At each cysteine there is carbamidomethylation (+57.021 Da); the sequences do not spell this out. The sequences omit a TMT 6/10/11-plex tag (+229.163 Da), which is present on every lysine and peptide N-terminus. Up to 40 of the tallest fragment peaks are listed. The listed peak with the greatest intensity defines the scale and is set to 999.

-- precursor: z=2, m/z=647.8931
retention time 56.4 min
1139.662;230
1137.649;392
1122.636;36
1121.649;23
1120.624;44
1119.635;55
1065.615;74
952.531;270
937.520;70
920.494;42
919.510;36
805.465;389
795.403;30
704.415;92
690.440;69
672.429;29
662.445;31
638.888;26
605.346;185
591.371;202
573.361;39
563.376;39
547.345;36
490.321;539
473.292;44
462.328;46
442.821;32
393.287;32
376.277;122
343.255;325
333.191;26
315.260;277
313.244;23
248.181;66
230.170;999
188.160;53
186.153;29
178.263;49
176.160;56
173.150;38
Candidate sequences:
1) IFTVDNK	99%
Mods: only the fixed ones
Elemental formula: C54[13C]8H101N11[15N]2O16
Error: +1.4 ppm
Matched intensity: 72%
Cleavages seen: 6 of 6
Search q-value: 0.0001
Precursor neutral mass: 1293.772 Da
Stretches of unproven order: none
What each peak is:
whole tag	230.170
b2	490.321
b5	805.465
b1	343.255
a1	315.260
y6	952.531
b3	591.371
y3	605.346
y1	376.277
y4	704.415
b4	690.440
a2	462.328
y2-NH3	473.292
b3-H2O	573.361
a3	563.376
b6	919.510
a4	662.445
b4-H2O	672.429
prec-H2O^2+	638.888

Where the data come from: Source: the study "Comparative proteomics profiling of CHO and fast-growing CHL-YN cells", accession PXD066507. Taxonomy: Cricetulus griseus. Digestion: trypsin. Tandem mass spectra were obtained on Orbitrap Fusion Lumos by means of HCD fragmentation.